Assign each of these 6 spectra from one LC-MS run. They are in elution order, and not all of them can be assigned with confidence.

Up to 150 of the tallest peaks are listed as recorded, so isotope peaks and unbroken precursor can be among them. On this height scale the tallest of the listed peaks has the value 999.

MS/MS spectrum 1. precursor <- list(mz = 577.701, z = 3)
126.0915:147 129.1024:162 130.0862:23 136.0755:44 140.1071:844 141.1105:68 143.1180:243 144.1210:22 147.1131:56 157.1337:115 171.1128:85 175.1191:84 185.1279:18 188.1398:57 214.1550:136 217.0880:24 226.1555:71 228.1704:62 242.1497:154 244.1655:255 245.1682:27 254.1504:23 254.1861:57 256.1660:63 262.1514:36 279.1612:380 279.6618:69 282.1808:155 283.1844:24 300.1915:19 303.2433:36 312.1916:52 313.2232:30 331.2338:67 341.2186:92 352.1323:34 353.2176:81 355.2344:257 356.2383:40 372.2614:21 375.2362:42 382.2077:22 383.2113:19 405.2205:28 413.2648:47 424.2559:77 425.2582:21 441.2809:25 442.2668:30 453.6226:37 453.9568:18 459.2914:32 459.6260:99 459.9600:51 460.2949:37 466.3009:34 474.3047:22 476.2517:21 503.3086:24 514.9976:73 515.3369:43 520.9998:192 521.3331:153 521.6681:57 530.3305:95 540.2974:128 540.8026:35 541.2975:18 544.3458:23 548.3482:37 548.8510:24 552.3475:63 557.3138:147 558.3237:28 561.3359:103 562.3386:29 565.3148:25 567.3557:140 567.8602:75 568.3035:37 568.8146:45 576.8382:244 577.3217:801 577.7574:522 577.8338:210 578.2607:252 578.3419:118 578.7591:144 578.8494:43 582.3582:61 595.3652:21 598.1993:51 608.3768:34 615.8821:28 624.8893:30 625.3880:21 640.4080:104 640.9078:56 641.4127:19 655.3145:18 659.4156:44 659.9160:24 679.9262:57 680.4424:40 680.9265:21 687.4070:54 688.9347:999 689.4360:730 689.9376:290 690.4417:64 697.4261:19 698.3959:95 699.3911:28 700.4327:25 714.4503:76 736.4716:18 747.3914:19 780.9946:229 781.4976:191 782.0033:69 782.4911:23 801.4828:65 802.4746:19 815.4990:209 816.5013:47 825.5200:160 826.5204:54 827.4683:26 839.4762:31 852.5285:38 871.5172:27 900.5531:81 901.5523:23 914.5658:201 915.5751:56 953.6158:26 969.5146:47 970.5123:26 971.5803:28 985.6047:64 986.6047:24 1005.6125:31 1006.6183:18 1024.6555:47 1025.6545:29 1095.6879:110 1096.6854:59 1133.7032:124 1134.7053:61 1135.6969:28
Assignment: K[Propionyl]VAPRPSIPVKQ[Deamidated]KPK at M+1 - 30%; alternatively K[Propionyl]VAPRPSIPVKQKPK at M+2 - 5%
Peak identities (top candidate): 355.23: b3, 244.17: y2, 129.10: y1-H2O, 825.52: y7, 157.13: a1, 226.16: y2-H2O, 147.11: y1, 826.52: y7 isotope, 413.26: y7++, 356.24: b3 isotope, 245.17: y2 isotope, 130.09: y1-NH3, 372.26: y3

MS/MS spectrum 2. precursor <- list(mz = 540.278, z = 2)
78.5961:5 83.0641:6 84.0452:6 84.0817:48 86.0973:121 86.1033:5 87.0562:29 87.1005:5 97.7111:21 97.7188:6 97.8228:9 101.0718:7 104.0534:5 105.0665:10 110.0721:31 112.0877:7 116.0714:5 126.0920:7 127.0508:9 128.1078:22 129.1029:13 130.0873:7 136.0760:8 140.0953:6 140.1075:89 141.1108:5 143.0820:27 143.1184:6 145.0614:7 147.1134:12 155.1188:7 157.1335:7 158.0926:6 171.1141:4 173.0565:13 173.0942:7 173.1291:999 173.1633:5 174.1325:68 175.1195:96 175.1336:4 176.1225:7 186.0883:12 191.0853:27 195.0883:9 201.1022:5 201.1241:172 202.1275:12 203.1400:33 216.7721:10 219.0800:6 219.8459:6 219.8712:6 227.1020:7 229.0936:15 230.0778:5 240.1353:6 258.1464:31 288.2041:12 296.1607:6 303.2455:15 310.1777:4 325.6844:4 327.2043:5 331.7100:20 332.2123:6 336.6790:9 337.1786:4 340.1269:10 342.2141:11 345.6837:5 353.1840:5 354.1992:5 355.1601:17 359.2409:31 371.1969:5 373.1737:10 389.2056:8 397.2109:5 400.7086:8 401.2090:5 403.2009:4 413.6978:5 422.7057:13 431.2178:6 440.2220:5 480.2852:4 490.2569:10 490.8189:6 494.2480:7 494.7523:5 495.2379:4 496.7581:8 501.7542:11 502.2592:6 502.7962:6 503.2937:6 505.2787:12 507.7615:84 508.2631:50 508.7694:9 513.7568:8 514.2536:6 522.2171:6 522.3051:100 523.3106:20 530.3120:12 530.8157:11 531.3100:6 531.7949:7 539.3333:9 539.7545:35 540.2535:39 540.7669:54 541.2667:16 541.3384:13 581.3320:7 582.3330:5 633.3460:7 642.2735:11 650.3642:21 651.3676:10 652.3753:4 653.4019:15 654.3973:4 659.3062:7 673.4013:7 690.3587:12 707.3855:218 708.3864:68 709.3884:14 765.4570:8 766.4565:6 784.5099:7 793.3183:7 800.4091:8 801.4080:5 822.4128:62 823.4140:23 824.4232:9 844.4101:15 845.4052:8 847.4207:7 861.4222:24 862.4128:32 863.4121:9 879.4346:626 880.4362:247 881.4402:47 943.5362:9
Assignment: SIGDGQYK[Propionyl]R - 90%
Peak identities: 173.13: a2, 879.43: y7, 880.44: y7 isotope, 707.39: y5, 201.12: b2, 86.10: imm(L/I), 522.31: y3, 175.12: y1, 174.13: a2 isotope, 708.39: y5 isotope, 822.41: y6, 881.44: y7 2nd isotope, 862.41: y7-NH3, 359.24: y2, 258.15: b3, 861.42: y7-H2O, 823.41: y6 isotope, 650.36: y4, 523.31: y3 isotope, 355.16: b4-H2O, 709.39: y5 2nd isotope, 173.06: GD internal, 186.09: GQ internal, 505.28: y3-NH3, 202.13: b2 isotope, 690.36: y5-NH3, 342.21: y2-NH3, 651.37: y4 isotope, 373.17: b4, 824.42: y6 2nd isotope, 863.41: y7-NH3 isotope, 136.08: imm(Y), 496.76: y8++, 112.09: imm(R-NH3), 145.06: GD-CO internal, 176.12: y1 isotope, 101.07: imm(Q), 84.05: imm(Q-NH3), 158.09: y1-NH3, 431.22: y7-H2O++, 240.14: b3-H2O, 143.12: IG-CO internal, 230.08: GDG internal, 345.68: y5-NH3++, 354.20: y5++, 440.22: y7++, 87.10: imm(L/I) isotope, 171.11: IG internal, 325.68: y4++, 403.20: y6-NH3++, 175.13: a2 2nd isotope, 652.38: y4 2nd isotope

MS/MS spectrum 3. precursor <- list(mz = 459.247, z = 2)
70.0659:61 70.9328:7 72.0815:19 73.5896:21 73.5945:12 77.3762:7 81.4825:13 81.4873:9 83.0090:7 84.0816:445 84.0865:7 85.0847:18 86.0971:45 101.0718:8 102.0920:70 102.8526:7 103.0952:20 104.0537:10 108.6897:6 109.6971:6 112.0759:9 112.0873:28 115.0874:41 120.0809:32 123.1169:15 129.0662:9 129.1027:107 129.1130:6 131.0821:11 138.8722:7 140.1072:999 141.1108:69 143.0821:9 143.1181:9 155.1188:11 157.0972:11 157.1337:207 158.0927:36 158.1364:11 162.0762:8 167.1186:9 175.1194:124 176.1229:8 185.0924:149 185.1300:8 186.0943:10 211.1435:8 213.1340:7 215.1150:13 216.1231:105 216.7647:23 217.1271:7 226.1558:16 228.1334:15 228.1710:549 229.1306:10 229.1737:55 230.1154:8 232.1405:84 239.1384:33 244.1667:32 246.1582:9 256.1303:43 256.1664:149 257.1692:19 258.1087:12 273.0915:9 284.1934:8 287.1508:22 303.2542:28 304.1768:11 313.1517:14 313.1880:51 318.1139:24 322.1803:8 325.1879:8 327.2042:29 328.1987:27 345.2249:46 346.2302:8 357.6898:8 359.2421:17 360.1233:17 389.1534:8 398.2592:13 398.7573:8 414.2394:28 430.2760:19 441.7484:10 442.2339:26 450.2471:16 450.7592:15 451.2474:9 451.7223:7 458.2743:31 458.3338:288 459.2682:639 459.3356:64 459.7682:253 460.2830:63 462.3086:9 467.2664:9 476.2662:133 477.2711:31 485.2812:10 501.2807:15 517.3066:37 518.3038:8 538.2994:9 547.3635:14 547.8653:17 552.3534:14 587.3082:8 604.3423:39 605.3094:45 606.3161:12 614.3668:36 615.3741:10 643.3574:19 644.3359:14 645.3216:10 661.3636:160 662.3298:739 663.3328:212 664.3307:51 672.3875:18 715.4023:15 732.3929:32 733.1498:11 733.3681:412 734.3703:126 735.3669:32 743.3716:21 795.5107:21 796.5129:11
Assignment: K[Propionyl]AGEMLGR - 85%
Peak identities: 662.33: y6, 228.17: a2, 733.37: y7, 663.33: y6 isotope, 157.13: a1, 256.17: b2, 476.27: y4, 734.37: y7 isotope, 175.12: y1, 232.14: y2, 229.17: a2 isotope, 313.19: b3, 664.33: y6 2nd isotope, 345.22: y3, 605.31: y5, 86.10: imm(L/I), 158.09: y1-NH3, 239.14: b2-NH3, 735.37: y7 2nd isotope, 477.27: y4 isotope, 112.09: imm(R-NH3), 328.20: y3-NH3, 442.23: b4, 318.11: GEM internal, 743.37: b7, 257.17: b2 isotope, 450.25: p-H2O++, 215.12: y2-NH3, 258.11: AGE internal, 606.32: y5 isotope, 158.14: a1 isotope, 104.05: imm(M), 129.07: AG internal, 101.07: AG-CO internal, 176.12: y1 isotope, 346.23: y3 isotope, 129.11: imm(R)

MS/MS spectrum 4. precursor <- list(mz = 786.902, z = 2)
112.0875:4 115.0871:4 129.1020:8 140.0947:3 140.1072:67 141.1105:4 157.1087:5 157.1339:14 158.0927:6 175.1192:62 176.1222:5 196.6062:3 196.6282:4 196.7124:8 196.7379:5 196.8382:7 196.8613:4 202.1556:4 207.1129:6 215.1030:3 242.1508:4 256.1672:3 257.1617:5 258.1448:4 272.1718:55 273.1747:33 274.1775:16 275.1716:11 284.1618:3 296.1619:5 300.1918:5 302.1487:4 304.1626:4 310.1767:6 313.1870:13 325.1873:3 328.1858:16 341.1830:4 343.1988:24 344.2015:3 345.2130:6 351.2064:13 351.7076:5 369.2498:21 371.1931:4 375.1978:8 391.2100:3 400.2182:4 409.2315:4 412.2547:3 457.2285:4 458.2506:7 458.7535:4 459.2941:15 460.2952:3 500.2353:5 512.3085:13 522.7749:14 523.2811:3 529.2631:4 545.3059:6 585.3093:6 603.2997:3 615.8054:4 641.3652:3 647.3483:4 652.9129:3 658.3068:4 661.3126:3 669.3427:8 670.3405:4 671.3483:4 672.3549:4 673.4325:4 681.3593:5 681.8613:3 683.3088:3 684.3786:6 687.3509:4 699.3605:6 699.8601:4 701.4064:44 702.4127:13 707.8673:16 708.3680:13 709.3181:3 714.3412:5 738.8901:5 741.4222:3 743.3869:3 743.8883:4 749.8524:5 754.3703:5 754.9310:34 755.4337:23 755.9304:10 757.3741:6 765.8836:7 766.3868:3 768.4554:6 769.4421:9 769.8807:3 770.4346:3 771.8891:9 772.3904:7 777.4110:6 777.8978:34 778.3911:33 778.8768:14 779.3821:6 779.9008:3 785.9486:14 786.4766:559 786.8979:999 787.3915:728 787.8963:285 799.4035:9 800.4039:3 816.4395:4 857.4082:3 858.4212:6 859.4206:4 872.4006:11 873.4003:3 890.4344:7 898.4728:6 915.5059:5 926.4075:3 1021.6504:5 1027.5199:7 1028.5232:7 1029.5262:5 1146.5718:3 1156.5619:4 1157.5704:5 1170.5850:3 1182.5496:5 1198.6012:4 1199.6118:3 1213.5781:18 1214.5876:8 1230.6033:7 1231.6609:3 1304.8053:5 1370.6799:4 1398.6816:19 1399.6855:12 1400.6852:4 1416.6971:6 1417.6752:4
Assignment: SAK[Propionyl]GEEVDVARAER - 90%
Peak identities: 786.90: p++, 175.12: y1, 701.41: y6, 777.90: p-H2O++, 343.20: b3, 1398.68: b13, 1213.58: y11-NH3, 707.87: y12++, 522.77: y9++, 702.41: y6 isotope, 708.37: y12++ isotope, 313.19: AK[Propionyl]G internal, 1399.69: b13 isotope, 872.40: b8, 799.40: y7-NH3, 375.20: y3, 1214.59: y11-NH3 isotope, 1027.52: y9-NH3, 1230.60: y11, 1028.52: y9-NH3 isotope, 458.25: y8++, 898.47: y8-NH3, 757.37: b7, 585.31: y5-NH3, 158.09: y1-NH3, 699.36: y12-NH3++, 684.38: y6-NH3, 157.11: y1-H2O, 915.51: y8, 1029.53: y9-NH3 2nd isotope, 500.24: K[Propionyl]GEE internal, 1157.57: y10-NH3 isotope, 176.12: y1 isotope, 112.09: imm(R-NH3), 615.81: y11++, 1198.60: b11, 458.75: y8++ isotope, 1400.69: b13 2nd isotope, 400.22: b4, 371.19: K[Propionyl]GE internal, 529.26: b5, 699.86: y12-NH3++ isotope, 1156.56: y10-NH3, 816.44: y7, 658.31: b6, 743.89: y13++ isotope, 304.16: y2, 344.20: b3 isotope, 523.28: y9++ isotope, 1199.61: b11 isotope, 743.39: y13++, 800.40: y7-NH3 isotope, 325.19: b3-H2O, 873.40: b8 isotope

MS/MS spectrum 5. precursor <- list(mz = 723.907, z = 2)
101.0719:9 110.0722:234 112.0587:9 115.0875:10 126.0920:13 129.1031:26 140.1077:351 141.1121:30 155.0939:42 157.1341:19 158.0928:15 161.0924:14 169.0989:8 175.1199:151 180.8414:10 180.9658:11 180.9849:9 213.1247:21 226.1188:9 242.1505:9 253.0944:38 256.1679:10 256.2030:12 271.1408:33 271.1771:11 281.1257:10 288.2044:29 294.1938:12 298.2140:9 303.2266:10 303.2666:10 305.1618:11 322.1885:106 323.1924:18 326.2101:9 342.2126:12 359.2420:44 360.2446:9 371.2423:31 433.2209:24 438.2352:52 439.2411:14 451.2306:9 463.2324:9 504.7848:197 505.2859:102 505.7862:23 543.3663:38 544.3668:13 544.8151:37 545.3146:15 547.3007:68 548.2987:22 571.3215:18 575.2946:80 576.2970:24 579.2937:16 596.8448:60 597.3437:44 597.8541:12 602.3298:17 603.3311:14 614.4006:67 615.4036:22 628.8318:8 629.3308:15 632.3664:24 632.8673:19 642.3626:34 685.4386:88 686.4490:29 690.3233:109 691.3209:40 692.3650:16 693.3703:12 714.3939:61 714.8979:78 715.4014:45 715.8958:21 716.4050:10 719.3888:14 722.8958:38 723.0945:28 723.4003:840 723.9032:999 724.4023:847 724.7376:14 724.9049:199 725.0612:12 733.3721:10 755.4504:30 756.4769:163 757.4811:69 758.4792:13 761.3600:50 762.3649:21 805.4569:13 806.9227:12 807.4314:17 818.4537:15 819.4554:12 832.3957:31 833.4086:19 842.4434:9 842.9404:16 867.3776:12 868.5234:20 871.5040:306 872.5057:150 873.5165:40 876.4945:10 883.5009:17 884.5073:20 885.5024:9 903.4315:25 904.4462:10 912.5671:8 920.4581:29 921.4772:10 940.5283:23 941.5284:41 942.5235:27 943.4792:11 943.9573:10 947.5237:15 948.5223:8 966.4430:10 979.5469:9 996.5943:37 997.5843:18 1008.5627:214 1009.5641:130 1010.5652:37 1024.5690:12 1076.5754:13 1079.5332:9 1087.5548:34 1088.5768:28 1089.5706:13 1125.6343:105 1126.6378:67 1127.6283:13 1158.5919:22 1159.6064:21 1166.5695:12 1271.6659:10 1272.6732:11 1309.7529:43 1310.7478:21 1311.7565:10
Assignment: HK[Propionyl]EQLLAAEPVR - 90%
Peak identities: 110.07: imm(H), 175.12: y1, 322.19: b2, 1125.63: y10, 714.90: p-H2O++, 1126.64: y10 isotope, 715.40: p-H2O++ isotope, 1309.75: y11, 996.59: y9, 642.36: y6, 371.24: y3, 755.45: y7, 433.22: b3-H2O, 1310.75: y11 isotope, 868.52: y8, 323.19: b2 isotope, 571.32: y5, 579.29: b4, 692.37: b5, 947.52: b8, 158.09: y1-NH3, 805.46: b6, 1076.58: b9, 693.37: b5 isotope, 294.19: a2, 305.16: b2-NH3, 1272.67: b11, 256.17: LAA internal, 876.49: b7, 1311.76: y11 2nd isotope, 979.55: y9-NH3, 451.23: b3, 101.07: imm(Q), 298.21: LLA internal, 948.52: b8 isotope

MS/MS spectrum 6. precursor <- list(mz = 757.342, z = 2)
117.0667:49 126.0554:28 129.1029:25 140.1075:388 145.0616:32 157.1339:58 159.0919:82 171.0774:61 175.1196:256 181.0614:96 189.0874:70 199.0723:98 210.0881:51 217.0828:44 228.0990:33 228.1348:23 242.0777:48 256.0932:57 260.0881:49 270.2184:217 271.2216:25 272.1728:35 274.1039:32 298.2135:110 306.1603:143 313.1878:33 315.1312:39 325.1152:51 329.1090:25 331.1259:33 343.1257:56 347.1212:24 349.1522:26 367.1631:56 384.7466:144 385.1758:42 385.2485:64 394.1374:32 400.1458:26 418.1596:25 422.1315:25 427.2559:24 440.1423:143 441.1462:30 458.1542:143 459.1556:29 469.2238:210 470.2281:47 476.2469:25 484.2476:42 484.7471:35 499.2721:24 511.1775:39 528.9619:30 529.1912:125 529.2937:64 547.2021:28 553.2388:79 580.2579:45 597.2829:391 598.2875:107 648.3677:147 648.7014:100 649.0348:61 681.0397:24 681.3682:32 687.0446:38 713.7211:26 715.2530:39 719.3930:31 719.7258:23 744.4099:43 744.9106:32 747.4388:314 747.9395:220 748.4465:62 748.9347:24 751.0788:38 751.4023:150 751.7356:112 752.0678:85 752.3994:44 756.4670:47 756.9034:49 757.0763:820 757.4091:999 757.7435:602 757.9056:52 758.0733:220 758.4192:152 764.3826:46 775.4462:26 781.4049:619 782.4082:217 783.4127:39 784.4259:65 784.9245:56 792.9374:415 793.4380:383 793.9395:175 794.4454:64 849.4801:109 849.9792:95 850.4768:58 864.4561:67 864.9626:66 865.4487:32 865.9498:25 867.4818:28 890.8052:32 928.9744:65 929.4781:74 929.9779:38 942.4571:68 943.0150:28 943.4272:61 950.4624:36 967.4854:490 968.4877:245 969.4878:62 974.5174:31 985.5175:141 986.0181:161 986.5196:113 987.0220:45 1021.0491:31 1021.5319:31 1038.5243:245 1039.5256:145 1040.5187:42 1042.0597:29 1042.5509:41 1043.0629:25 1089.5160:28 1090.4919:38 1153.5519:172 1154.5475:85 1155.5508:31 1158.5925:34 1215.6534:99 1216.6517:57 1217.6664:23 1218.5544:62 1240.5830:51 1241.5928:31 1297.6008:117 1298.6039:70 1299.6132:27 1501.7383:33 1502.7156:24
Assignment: ESGSDAWK[Propionyl]QYMR - 90%
Peak identities: 781.40: y5, 967.49: y6, 597.28: y4, 175.12: y1, 1038.52: y7, 968.49: y6 isotope, 782.41: y5 isotope, 469.22: y3, 1153.55: y8, 1039.53: y7 isotope, 458.15: b5-H2O, 306.16: y2, 529.19: b6-H2O, 1297.60: y10, 598.29: y4 isotope, 199.07: b2-H2O, 1154.55: y8 isotope, 159.09: imm(W), 1298.60: y10 isotope, 189.09: a2, 969.49: y6 2nd isotope, 256.09: b3-H2O, 343.13: b4-H2O, 1240.58: y9, 117.07: SG-CO internal, 260.09: GSD internal, 242.08: GSD-H2O internal, 470.23: y3 isotope, 764.38: y5-NH3, 580.26: y4-NH3, 217.08: b2, 484.25: y6++, 783.41: y5 2nd isotope, 950.46: y6-NH3, 484.75: y6++ isotope, 313.19: K[Propionyl]Q internal, 331.13: GSDA internal, 145.06: SG internal, 274.10: b3, 1241.59: y9 isotope, 1155.55: y8 2nd isotope, 459.16: b5-H2O isotope, 547.20: b6, 1299.61: y10 2nd isotope, 499.27: WK[Propionyl]Q internal, 347.12: SGSD internal

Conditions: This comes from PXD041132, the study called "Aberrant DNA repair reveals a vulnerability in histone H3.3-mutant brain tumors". Derived from Homo sapiens. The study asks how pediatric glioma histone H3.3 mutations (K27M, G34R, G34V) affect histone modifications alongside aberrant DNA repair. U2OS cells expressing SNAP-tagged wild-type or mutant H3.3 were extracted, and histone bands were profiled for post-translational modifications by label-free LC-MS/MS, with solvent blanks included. Sample conditions: strain: U2OS; material: cells (histone gel bands from total extract). Proteins were cut into peptides with trypsin. Mass spectrometer: Q Exactive HF. Fragmentation method: HCD.